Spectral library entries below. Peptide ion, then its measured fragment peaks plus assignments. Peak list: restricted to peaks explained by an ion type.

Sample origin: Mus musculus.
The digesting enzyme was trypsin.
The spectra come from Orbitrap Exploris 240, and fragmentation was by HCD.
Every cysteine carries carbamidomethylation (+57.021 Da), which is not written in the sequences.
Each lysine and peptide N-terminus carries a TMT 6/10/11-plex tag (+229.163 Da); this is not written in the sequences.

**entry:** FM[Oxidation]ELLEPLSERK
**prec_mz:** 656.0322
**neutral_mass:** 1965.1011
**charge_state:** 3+
# m/z|I(rel)|Ion
120.079|3|Imm-F
230.166|33|whole tag
266.688|6|y2++
349.238|28|a1+
376.270|8|y1+
377.233|9|b1+
460.269|3|b2-CH4SO+
471.277|5|y6-NH3++
479.790|46|y6++
515.342|4|y2-NH3+
535.301|2|y7-H2O++
544.310|3|y7++
589.309|14|b3-CH4SO+
600.851|3|y8++
634.698|100|parent-CH4SO+++
644.382|4|y3-NH3+
653.307|9|b3+
702.391|20|b4-CH4SO+
712.907|7|y10-H2O++
721.912|5|y10++
731.413|16|y4-NH3+
766.388|7|b4+
815.475|13|b5-CH4SO+
844.496|6|y5-NH3+
879.470|4|b5+
941.546|14|y6-NH3+
944.513|22|b6-CH4SO+
958.572|22|y6+
1008.510|5|b6+
1070.588|3|y7-NH3+
1087.613|9|y7+
1200.696|8|y8+
1313.778|3|y9+
Assignment confidence: very high

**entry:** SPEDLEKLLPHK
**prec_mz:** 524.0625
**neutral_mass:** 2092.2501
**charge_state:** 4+
# m/z|I(rel)|Ion
110.070|7|Imm-H
207.121|3|int PH-CO
230.166|55|whole tag
235.115|9|int PH
243.130|2|int LE
257.167|29|y2++
289.202|4|a1+
305.693|16|y3++
317.197|16|b1+
342.124|3|int PED
376.270|51|y1+
386.254|7|a2+
443.348|2|int KL-CO
469.290|2|int EK-H2O
471.342|3|int KL
487.301|21|int EK
495.317|2|y2-H2O+
513.327|40|y2+
515.295|4|a3+
543.289|15|b3+
597.402|2|y6++
600.383|12|int LEK
610.378|75|y3+
620.345|3|b7-H2O++
629.349|100|b7++
640.304|3|b4-H2O+
658.315|75|b4+
685.889|34|b8++
713.465|4|int LEKL
715.407|4|int DLEK
723.460|3|y4+
742.430|9|b9++
753.386|2|b5-H2O+
771.396|18|b5+
900.436|9|b6+
941.498|5|int PEDLEK
Assignment confidence: very high